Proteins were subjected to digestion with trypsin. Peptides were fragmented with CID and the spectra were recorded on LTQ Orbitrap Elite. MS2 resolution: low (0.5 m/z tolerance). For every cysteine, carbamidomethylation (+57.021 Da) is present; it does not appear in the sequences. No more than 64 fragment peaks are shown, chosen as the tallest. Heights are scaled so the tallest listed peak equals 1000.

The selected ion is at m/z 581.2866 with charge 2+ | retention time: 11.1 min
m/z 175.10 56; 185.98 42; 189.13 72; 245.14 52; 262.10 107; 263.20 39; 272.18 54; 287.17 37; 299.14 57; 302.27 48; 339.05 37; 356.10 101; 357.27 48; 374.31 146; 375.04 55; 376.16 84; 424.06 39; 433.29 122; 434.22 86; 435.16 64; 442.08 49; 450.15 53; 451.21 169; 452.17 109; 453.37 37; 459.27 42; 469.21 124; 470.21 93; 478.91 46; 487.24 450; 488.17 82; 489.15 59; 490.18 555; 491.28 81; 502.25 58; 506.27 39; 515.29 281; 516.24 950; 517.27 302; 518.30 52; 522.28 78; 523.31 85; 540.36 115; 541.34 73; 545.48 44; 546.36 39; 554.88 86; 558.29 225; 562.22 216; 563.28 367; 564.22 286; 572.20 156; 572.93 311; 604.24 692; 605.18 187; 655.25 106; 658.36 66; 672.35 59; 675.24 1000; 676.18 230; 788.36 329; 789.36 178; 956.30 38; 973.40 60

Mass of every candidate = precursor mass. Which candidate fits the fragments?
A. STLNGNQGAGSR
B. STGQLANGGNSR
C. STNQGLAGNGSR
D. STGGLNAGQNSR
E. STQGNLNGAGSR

B fits best.

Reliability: almost certain
Assigned peaks: y1 = 175.10, b2 = 189.13, y2-NH3 = 245.14, y2 = 262.10, b4-H2O = 356.10, b4 = 374.31, y3 = 376.16, y4 = 433.29, a5 = 459.27, b5-H2O = 469.21, b5 = 487.24, b5 iso1 = 488.17, y5 = 490.18, y5 iso1 = 491.28, b6 = 558.29, p-H2O++ = 572.20, y6 = 604.24, y6 iso1 = 605.18, b7-NH3 = 655.25, b7 = 672.35, y7 = 675.24, y7 iso1 = 676.18, y8 = 788.36, y8 iso1 = 789.36, y10 = 973.40